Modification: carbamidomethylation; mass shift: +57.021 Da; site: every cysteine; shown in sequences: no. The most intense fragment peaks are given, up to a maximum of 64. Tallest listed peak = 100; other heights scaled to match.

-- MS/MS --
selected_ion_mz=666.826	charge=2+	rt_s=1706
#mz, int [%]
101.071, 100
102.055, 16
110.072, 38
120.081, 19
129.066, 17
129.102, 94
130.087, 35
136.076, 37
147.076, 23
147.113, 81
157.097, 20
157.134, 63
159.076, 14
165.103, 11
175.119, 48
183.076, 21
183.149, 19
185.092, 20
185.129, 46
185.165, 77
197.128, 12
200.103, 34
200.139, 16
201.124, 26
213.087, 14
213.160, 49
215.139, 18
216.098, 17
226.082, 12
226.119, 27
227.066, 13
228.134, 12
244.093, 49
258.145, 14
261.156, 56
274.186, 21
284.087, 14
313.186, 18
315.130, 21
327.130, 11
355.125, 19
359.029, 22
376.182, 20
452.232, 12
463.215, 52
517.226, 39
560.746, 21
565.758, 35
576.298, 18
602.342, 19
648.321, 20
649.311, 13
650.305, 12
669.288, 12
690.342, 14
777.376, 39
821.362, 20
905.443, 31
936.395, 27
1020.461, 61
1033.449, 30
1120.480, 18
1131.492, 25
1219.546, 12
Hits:
1. IAQDGASNLSDNK - 99%
PTMs: none
Calculated mass: 1331.6317 Da
Matched intensity: 46%
Bond coverage: 10 of 12
Protein match: Probable phospholipase D F09G2.8 (F09G2.8, O17405)
Order taken from the database: D4-A6
Annotation:
- y1, 147.113
- y2, 261.156
- y3, 376.182
- y4, 463.215
- y5, 576.298
- y6, 690.342
- y7, 777.376
- y10, 1020.461
- y12, 1219.546
- b2, 185.129
- b3, 313.186
- y1-18, 129.102
- y1-17, 130.087
- y11-17, 1131.492
- y11-18(2+), 565.758
- a2, 157.134
- int(GAS), 216.098
- int(DGA), 244.093
- int(AQD), 315.130
- immonium Q, 101.071

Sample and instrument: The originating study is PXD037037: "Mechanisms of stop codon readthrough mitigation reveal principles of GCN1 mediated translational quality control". Species listed for the study: Caenorhabditis elegans and Homo sapiens. Digestion enzyme: trypsin. Run on Q Exactive HF, fragmented with HCD.